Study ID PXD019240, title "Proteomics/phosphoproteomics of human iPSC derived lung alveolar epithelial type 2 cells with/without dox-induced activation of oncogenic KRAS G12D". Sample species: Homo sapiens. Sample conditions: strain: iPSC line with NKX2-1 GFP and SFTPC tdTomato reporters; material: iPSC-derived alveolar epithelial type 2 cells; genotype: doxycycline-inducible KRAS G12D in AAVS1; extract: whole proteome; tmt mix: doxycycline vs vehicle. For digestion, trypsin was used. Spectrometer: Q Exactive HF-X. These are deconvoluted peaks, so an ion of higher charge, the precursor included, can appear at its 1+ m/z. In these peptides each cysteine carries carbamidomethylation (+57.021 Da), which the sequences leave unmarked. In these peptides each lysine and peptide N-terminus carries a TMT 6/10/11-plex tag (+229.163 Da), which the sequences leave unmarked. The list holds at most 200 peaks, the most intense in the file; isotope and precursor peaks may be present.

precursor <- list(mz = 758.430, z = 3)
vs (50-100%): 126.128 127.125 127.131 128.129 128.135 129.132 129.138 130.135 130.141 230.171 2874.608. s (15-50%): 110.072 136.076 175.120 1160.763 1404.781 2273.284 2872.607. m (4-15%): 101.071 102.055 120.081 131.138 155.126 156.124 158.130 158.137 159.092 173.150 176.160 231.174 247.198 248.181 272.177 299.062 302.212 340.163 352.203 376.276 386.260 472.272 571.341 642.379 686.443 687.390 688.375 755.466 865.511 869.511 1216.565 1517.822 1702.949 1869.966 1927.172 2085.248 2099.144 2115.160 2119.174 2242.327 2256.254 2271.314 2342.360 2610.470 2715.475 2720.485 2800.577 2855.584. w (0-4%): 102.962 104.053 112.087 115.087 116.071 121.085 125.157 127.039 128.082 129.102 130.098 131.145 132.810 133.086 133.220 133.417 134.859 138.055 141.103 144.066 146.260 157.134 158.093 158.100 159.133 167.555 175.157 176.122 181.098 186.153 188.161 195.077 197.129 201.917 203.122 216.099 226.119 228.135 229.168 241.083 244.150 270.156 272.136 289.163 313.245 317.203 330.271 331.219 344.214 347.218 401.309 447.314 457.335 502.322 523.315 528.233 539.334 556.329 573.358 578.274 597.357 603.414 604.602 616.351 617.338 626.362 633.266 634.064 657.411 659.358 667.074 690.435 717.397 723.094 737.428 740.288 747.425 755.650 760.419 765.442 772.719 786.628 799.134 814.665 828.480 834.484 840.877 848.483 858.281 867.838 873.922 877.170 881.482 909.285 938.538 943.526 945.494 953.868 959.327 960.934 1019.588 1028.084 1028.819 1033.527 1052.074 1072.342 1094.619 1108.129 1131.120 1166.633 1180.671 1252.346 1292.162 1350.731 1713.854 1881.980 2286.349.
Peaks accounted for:
Imm-Q: 101.07
Imm-R-NH3: 112.09
Imm-F: 120.08
Imm-F iso1: 121.09
reporter: 126.13
reporter: 127.13
reporter: 127.13
reporter: 128.13
reporter: 128.14
reporter: 129.13
reporter: 129.14
reporter: 130.14
reporter: 130.14
reporter: 131.14
reporter: 131.15
y1-NH3: 158.09
y1: 175.12
y1 iso1: 176.12
intact tag: 230.17
intact tag iso1: 231.17
y3++: 302.21
b1: 344.21
b2: 472.27
b3: 571.34
y3: 603.41
b4: 642.38
b5: 755.47
y5-NH3: 848.48
y5: 865.51
b6: 869.51
b8: 1094.62
y10: 1404.78
y13: 1702.95
parent: 2273.28
Putative peptide: NQVALNPQNTVFDAKR
Confidence: almost certain, 99%
Competing matches: none in contention
Elemental formula: C94[13C]8H167N27[15N]2O29 | Calculated mass: 2272.2694 Da | Intensity explained: 57% | Bonds covered: 10 of 15 | Source protein: Heat shock 70 kDa protein 1A (HSPA1A, P0DMV8) | Location: 57-72 | Order not fixed by the main ion series: P7-Q8, N9-V11, F12-D13, A14-K15